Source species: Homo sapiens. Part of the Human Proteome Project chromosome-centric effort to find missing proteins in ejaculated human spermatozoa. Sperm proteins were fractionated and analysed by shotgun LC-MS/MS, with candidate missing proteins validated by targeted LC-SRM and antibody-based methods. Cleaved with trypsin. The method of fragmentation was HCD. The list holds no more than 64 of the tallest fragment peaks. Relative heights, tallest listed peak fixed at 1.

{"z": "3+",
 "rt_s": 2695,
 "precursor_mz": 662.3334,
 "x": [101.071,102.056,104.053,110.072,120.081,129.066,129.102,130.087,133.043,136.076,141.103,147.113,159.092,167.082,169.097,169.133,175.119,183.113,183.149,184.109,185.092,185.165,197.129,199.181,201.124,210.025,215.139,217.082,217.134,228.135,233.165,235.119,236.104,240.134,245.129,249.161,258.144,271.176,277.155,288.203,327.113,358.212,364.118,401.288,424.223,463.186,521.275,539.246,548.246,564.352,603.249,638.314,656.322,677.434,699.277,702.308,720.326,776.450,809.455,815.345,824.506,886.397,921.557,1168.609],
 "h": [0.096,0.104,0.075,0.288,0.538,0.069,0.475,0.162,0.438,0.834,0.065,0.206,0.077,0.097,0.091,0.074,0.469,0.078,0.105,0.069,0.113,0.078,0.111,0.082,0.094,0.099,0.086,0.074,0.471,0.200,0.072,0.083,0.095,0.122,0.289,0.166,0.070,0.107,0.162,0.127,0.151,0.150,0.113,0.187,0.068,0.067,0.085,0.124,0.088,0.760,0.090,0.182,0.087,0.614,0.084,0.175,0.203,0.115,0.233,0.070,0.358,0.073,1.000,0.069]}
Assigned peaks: 175.12 is y1, 288.20 is y2, 401.29 is y3, 564.35 is y4, 677.43 is y5, 824.51 is y6, 921.56 is y7, 258.14 is b2, 720.33 is b6, 271.18 is y2-NH3, 240.13 is b2-H2O, 603.25 is b5-H2O, 656.32 is b6-CH4SO, 702.31 is b6-H2O, 886.40 is b8-H2O, 102.06 is a1, 167.08 is int. PS-H2O, 169.13 is int. VP-CO, 185.09 is int. PS, 197.13 is int. VP, 217.08 is int. SE, 217.13 is int. PF-CO, 245.13 is int. PF, 249.16 is int. IY-CO, 277.16 is int. IY, 358.21 is int. PFI, 364.12 is int. SEM[Oxidation], 424.22 is int. FIY, 463.19 is int. SEM[Oxidation]V, 521.28 is int. PFIY, 104.05 is immonium M, 120.08 is immonium F, 133.04 is immonium C(cam), 136.08 is immonium Y
Ranking: {"EKSEM[Oxidation]VPSC[Carbamidomethyl]PFIYIIR": "very high"}
Modified residues: oxidation on M5 and carbamidomethylation on C9; Intensity explained: 69%; Cleavages seen: 9 of 15; Protein match: Nuclear pore complex protein Nup85 (NUP85, Q9BW27); Residues: 43-58; Order not fixed by the main ion series: E1-K2, S3-V6, P7-C9